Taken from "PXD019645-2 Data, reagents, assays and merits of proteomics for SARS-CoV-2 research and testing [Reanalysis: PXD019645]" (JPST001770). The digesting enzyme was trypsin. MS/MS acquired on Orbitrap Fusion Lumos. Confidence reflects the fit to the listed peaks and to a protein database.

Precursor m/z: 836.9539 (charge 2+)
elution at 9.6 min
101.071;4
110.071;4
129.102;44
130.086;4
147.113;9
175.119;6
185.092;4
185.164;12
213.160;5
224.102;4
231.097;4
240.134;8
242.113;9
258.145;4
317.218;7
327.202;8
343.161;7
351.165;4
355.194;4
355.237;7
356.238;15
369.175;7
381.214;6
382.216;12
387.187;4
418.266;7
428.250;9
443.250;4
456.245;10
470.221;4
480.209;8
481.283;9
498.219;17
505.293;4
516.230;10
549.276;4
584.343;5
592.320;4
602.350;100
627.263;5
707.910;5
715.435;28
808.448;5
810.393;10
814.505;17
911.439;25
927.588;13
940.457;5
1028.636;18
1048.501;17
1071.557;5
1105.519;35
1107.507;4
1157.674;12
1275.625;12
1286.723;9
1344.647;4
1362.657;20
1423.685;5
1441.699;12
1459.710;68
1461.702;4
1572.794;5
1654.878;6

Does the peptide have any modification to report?
No, there is none to report.

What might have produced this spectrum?
EEKEETLVIPSTGIK - near certain, 99%

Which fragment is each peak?
129.102 -> y1-18 | 130.086 -> y1-17 | 147.113 -> y1 | 231.097 -> a2 | 317.218 -> y3 | 343.161 -> int. PSTG | 369.175 -> b3-18 | 387.187 -> b3 | 418.266 -> y4 | 443.250 -> int. ETLV | 456.245 -> int. PSTGI | 498.219 -> b4-18 | 505.293 -> y5 | 516.230 -> b4 | 584.343 -> y6-18 | 602.350 -> y6 | 627.263 -> b5-18 | 707.910 -> y13^2 | 715.435 -> y7 | 814.505 -> y8 | 927.588 -> y9 | 940.457 -> b8-18 | 1028.636 -> y10 | 1071.557 -> b9 | 1157.674 -> y11 | 1286.723 -> y12